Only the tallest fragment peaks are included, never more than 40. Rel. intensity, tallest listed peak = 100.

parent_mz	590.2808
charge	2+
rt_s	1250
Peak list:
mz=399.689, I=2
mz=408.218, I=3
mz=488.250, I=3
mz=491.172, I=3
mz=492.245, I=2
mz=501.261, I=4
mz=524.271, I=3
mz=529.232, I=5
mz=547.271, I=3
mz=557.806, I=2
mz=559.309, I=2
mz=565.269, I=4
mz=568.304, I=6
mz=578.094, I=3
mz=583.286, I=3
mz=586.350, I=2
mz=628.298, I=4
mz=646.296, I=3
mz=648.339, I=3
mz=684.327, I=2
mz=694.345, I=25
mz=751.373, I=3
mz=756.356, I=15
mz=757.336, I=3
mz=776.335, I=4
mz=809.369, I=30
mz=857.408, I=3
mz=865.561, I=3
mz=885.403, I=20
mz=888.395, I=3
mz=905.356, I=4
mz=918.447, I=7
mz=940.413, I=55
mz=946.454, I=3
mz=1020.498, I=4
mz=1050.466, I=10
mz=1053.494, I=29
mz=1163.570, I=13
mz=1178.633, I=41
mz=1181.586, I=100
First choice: REDQVGAEYL
Match probability: 90%
Alternatives: none in contention
PTMs: none | Formula: C50H78N14O19 | Mass error: -8.2 ppm | Intensity explained: 11% | Bonds covered: 4 of 9 | Protein: RING finger protein unkempt homolog (UNK, Q9C0B0) | Protein positions: 420-429 | Organism: Homo sapiens | Precursor neutral mass: 1178.547 Da | Order taken from the database: R1-Q4, G6-A7, Y9-L10
Explained peaks:
- 529.23: b4
- 628.30: b5
- 756.36: b7
- 857.41: a8
- 885.40: b8

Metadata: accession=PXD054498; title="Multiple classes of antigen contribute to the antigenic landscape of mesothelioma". Derived from Homo sapiens. Conditions of this sample: material: pleural effusion cells; clinical group: epithelioid malignant pleural mesothelioma; extract: HLA class I peptides (W6/32 immunoprecipitation). The experiment did not involve protease digestion of the sample. Acquisition was done on Bruker Daltonics timsTOF series.